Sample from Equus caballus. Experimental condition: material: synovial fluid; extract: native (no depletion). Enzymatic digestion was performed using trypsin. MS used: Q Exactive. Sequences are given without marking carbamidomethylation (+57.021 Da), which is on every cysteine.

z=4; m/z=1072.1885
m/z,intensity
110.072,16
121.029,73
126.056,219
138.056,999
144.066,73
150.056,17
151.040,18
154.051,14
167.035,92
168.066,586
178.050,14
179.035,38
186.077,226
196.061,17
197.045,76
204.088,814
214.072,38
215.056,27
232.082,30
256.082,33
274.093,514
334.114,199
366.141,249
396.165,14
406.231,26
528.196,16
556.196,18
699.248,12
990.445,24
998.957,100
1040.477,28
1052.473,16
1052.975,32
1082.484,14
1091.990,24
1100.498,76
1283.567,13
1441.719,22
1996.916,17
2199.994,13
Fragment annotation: none
Best match: unassigned
Observed mass: 4284.725 Da